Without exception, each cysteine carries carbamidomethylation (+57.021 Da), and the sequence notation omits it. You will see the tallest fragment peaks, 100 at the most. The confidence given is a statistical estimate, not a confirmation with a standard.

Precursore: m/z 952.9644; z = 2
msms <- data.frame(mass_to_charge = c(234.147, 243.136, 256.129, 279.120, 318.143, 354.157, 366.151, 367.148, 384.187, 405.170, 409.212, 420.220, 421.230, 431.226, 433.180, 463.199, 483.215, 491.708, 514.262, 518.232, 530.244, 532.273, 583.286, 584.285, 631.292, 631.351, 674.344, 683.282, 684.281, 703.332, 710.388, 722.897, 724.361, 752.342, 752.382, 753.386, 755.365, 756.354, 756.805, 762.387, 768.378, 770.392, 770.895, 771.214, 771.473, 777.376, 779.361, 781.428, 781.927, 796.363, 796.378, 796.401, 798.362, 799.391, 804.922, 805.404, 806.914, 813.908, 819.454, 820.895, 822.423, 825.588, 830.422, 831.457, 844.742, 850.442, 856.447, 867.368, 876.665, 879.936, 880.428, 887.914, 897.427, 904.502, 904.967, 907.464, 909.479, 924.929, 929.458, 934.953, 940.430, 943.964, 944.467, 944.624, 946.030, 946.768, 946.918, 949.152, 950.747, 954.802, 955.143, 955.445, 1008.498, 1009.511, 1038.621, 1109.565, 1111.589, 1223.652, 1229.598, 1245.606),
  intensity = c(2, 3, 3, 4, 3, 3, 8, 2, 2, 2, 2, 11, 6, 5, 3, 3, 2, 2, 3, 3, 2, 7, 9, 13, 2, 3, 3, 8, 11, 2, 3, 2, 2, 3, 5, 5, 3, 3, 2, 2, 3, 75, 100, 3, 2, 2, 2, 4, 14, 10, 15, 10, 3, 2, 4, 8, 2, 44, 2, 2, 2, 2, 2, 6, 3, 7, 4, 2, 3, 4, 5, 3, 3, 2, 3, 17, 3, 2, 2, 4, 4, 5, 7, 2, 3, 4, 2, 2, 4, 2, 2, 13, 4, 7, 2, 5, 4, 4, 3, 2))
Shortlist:
- FMSPGYLTTGPGIYWSK [99%]
Mods: none
Molecular formula: C91H129N19O24S
Calculated mass: 1903.9179 Da
Error: -1.9 ppm
Explained intensity: 57%
Bond coverage: 12 of 16
Source protein: DUF3078 domain containing protein (NU08_0769, A0A444W2J4)
Neutral mass: 1903.914 Da
Peak assignments: 234.147: y(2), 256.129: int(TGP), 279.120: b(2), 318.143: int(PGY), 366.151: b(3), 420.220: y(3), 431.226: int(PGYL), 463.199: b(4), 532.273: int(PGYLT), 583.286: y(4), 683.282: b(6), 753.386: y(6), 770.392: y(14)²⁺, 770.895: y(14)²⁺ M+1, 796.363: b(7), 804.922: y(15)-H2O²⁺, 805.404: y(15)-NH3²⁺, 813.908: y(15)²⁺, 850.442: y(7), 897.427: b(8), 907.464: y(8), 943.964: precursor-H2O²⁺, 944.467: precursor-NH3²⁺, 1008.498: y(9), 1109.565: y(10)

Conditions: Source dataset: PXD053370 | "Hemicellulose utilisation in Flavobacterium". Species: Flavobacterium sp. F52. Experimental condition: strain: DSM2064 (UW101); material: whole cells; medium: minimal A medium with xyloglucan. Enzymatic digestion was performed using trypsin. MS used: Orbitrap Fusion.